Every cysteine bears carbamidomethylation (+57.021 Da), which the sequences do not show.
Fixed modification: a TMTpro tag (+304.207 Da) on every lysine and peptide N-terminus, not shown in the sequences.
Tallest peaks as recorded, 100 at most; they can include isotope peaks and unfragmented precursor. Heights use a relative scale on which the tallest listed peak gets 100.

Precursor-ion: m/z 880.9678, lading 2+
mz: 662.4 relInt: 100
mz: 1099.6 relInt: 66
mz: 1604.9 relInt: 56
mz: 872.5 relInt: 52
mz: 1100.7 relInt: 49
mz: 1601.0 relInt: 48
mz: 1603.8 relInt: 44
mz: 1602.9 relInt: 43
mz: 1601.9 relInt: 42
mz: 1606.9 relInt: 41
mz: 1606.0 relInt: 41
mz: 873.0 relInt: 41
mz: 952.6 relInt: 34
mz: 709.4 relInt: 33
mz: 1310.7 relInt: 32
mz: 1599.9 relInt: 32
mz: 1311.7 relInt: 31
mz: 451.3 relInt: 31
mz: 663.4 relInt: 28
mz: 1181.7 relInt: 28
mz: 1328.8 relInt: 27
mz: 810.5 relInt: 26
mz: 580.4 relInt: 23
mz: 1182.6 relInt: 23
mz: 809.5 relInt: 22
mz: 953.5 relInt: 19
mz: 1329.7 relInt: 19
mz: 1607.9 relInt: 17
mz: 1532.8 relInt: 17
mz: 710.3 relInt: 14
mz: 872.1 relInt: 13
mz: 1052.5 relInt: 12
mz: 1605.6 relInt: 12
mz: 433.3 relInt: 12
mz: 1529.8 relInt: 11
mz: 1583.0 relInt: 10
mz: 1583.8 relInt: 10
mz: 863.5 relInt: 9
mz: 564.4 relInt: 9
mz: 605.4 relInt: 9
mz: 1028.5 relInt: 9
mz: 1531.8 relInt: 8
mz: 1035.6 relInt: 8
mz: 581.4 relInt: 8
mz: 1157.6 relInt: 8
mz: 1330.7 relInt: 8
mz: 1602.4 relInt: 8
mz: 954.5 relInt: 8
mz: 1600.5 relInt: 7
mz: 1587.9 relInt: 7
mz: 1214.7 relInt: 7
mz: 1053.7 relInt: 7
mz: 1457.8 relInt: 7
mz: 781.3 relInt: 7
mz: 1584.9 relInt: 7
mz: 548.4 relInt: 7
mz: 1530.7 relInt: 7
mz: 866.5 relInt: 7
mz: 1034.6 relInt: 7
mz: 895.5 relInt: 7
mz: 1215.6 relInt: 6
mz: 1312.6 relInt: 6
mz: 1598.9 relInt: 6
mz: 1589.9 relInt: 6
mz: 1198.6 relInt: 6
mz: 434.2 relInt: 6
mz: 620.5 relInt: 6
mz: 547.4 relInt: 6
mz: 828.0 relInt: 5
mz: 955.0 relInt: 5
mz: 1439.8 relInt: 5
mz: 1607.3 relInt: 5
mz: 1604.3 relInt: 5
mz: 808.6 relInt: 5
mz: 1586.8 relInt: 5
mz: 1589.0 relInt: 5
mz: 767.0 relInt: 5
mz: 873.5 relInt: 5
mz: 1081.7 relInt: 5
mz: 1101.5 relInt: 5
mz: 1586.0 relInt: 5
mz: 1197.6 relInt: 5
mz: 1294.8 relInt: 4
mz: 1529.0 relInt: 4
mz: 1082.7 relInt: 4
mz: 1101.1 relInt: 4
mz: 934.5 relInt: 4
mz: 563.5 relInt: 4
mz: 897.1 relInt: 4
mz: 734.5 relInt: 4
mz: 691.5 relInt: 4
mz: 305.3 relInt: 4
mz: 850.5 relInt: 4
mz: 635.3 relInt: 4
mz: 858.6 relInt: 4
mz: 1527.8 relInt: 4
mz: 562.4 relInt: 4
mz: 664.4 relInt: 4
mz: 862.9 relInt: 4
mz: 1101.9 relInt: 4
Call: QNDFGSVEEK (confidence 0.99)
Modified residues: only the fixed ones; Calculated monoisotopic mass: 1759.9238 Da; Share of listed intensity explained: 45%; Backbone bonds with an ion: 9 of 9; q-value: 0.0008; Observed mass: 1759.921 Da; Order not fixed by the main ion series: none
Ions assigned: y1 +K 451.3, y2 +E 580.4, y3 +E 709.4, y4 +V 808.6, y5 +S 895.5, y6 +G 952.6, y7 +F 1099.6, y8 +D 1214.7, y9 +N 1328.8, b1 +Q 433.3, b2 +N 547.4, b3 +D 662.4, b4 +F 809.5, b5 +G 866.5, b7 +SV 1052.5, b8 +E 1181.7, b9 +E 1310.7, y2-H2O 562.4, y2-NH3 563.5, y3-H2O 691.5, y6-H2O 934.5, y7-H2O 1081.7, y8-NH3 1197.6, b7-H2O 1034.6, b7-NH3 1035.6, prec-H2O 2+ 872.1, y2 isotope 581.4, b3 isotope 663.4, y3 isotope 710.3, b7 isotope 1053.7, y7 isotope 1100.7, b8 isotope 1182.6, y8 isotope 1215.6, b9 isotope 1311.7, y9 isotope 1329.7

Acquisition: Derived from Macaca mulatta. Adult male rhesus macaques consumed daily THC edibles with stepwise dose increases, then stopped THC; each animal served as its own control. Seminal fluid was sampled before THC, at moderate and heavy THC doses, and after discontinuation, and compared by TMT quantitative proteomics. Sample conditions: run type: fraction series; material: seminal fluid; mixed conditions: pre-THC, moderate THC, heavy THC and post-discontinuation samples plus pooled reference. Digestion was done with trypsin. Instrument for these spectra: Orbitrap Fusion. MS2 resolution: low (0.5 m/z tolerance).